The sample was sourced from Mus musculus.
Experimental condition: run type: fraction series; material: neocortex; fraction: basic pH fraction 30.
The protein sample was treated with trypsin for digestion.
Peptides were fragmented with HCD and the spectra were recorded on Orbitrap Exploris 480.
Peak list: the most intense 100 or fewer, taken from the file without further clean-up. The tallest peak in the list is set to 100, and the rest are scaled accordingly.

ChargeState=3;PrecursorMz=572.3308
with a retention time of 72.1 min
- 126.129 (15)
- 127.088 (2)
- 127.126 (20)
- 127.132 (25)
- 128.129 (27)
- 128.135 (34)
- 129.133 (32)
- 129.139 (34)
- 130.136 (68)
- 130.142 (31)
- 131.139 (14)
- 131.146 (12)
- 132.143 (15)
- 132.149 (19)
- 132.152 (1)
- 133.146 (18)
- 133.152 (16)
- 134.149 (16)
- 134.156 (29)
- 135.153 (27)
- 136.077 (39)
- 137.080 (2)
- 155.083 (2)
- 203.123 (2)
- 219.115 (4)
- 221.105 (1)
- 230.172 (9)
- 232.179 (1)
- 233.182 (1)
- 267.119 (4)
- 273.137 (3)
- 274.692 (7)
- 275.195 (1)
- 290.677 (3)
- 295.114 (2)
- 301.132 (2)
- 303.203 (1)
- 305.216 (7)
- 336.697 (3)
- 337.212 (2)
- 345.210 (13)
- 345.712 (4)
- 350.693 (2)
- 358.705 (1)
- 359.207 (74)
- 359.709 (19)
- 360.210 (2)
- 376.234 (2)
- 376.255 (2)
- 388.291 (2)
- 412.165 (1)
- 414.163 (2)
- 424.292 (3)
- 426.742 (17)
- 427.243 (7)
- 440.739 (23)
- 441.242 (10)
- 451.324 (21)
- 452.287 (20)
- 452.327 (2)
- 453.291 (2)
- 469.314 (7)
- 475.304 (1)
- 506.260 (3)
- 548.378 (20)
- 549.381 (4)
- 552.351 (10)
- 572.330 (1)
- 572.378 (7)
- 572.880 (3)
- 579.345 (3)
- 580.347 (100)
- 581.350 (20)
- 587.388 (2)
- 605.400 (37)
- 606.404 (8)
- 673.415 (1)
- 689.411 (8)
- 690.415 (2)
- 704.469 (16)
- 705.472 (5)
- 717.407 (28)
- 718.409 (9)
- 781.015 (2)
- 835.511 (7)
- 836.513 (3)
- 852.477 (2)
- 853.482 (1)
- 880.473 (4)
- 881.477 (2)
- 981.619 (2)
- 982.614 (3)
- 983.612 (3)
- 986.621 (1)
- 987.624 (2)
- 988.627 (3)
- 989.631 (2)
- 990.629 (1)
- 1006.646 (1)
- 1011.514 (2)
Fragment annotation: y1 +K(+304.21) = 451.324, y2 +P = 548.378, y2(2+) = 274.692, y3 +G = 605.400, y3(2+) = 303.203, y4 +V = 704.469, y5 +M = 835.511, b1 +(+304.21)-F = 452.287, b2 +Q = 580.347, b3 +H = 717.407, b3(2+) = 359.207, b4 +Y = 880.473, b4(2+) = 440.739, b5 +M = 1011.514, b5(2+) = 506.260, y3-H2O = 587.388, b3-NH3(2+) = 350.693, a1 = 424.292, a2 = 552.351, a3 = 689.411, a4 = 852.477, precursor(3+) = 572.330, int GP-CO = 127.088, int GP = 155.083, int YM-CO = 267.119, int HY-CO = 273.137, int YM = 295.114, int HY = 301.132, immonium Y = 136.077, whole tag = 305.216, tag reporter = 126.129, tag reporter = 127.126, tag reporter = 127.132, tag reporter = 128.129, tag reporter = 128.135, tag reporter = 129.133, tag reporter = 129.139, tag reporter = 130.136, tag reporter = 130.142, tag reporter = 131.139, tag reporter = 131.146, tag reporter = 132.143, tag reporter = 132.149, tag reporter = 132.152, tag reporter = 133.146, tag reporter = 133.152, tag reporter = 134.149, tag reporter = 134.156, tag reporter = 135.153, immonium Y isotope = 137.080, y2(2+) isotope = 275.195, b3(2+) isotope = 359.709, b3(2+) 2nd isotope = 360.210, b4(2+) isotope = 441.242, y1 isotope = 452.327, b1 isotope = 453.291, y2 isotope = 549.381, b2 isotope = 581.350, y3 isotope = 606.404, a3 isotope = 690.415, y4 isotope = 705.472, b3 isotope = 718.409, y5 isotope = 836.513, a4 isotope = 853.482, b4 isotope = 881.477
Proposed sequence: (+304.21)-FQHYMVGPK(+304.21)
Certainty: secure, 99%
Chemical formula: C68[13C]14H125N15[15N]4O18S
Error: +10.7 ppm
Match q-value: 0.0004
Protein match: Indolethylamine N-methyltransferase (Inmt, P40936)